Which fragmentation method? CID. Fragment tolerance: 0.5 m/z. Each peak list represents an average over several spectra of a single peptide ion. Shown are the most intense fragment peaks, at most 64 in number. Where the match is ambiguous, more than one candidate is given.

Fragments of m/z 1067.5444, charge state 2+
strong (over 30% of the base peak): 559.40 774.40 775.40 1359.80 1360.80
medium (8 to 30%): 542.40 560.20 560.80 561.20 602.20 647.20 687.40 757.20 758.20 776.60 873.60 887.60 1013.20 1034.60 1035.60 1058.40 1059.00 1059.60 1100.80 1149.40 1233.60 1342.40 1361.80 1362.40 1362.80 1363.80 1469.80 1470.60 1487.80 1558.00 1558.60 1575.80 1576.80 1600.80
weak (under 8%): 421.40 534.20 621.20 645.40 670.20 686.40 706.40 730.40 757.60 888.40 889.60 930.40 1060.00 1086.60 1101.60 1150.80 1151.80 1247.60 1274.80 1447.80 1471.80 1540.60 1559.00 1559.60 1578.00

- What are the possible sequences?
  {"LYGAELQPLDFISQPEASR": "99%"}

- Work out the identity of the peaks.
  * 559.40 = y5
* 687.40 = y6
* 774.40 = y7
* 887.60 = y8
* 1034.60 = y9
* 1149.40 = y10
* 1359.80 = y12
* 1487.80 = y13
* 1600.80 = y14
* 534.20 = b5
* 647.20 = b6
* 775.40 = b7
* 1100.80 = b10
* 1247.60 = b11
* 1447.80 = b13
* 1575.80 = b14
* 542.40 = y5-NH3
* 1469.80 = y13-H2O
* 1558.00 = b14-H2O
* 1058.40 = precursor-H2O++
* 776.60 = b7 isotope
* 888.40 = y8 isotope
* 1035.60 = y9 isotope

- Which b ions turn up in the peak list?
  b5, b6, b7, b10, b11, b13 and b14.

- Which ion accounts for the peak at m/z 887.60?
  For m/z 887.60, the assignment is y8: the last 8 residues (ISQPEASR), charge 1+.